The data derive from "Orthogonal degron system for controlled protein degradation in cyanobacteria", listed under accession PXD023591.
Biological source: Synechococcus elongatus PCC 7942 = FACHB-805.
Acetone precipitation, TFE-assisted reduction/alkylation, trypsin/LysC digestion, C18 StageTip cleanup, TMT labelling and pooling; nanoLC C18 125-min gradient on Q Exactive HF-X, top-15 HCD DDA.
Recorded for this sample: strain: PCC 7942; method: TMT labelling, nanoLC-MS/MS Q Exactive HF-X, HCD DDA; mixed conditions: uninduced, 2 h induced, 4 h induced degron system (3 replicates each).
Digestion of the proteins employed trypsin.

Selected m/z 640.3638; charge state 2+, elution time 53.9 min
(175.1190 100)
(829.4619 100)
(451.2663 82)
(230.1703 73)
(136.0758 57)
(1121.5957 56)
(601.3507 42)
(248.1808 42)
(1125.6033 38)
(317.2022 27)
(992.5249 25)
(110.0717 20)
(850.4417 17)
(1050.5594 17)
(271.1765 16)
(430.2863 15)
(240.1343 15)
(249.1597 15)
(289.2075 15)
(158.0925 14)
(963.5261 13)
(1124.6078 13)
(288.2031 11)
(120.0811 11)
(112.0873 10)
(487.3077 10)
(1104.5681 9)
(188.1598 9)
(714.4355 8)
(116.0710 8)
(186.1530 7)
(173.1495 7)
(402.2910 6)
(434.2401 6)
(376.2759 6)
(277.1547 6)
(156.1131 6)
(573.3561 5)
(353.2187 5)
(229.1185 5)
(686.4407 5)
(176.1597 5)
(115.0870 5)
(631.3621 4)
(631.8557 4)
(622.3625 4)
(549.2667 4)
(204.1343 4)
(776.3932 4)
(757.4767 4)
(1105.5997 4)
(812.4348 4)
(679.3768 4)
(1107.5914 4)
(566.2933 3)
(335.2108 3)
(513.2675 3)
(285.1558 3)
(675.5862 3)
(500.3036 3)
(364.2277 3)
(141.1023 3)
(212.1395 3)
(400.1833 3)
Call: [+229.1629]-SLGNLDYIR (almost certain)
Modified residues: a TMT 6/10/11-plex tag on the N-terminus | Precursor mass error: -0.3 ppm | Explained intensity: 70% | Backbone bonds with an ion: 8 of 8 | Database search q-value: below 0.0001 | Protein: Uncharacterized protein (Synpcc7942_0843, Q31PZ5) | Location: 37-45 | Neutral mass: 1278.713 Da
Fragment annotation:
- y(1), 175.12
- y(2), 288.20
- y(3), 451.27
- y(4), 566.29
- y(5), 679.38
- y(7), 850.44
- y(8), 963.53
- b(1), 317.20
- b(2), 430.29
- b(3), 487.31
- b(4), 601.35
- b(5), 714.44
- b(6), 829.46
- b(7), 992.52
- b(8), 1105.60
- y(1)-NH3, 158.09
- y(2)-NH3, 271.18
- y(3)-NH3, 434.24
- y(4)-NH3, 549.27
- y(6)-NH3, 776.39
- b(6)-NH3, 812.43
- a(1), 289.21
- a(2), 402.29
- a(4), 573.36
- a(5), 686.44
- p-H2O²⁺, 631.36
- p-NH3²⁺, 631.86
- int LD, 229.12
- int YI-CO, 249.16
- int YI, 277.15
- int LGN, 285.16
- int GNLD, 400.18
- immonium R-NH3, 112.09
- immonium Y, 136.08
- tag ion, 230.17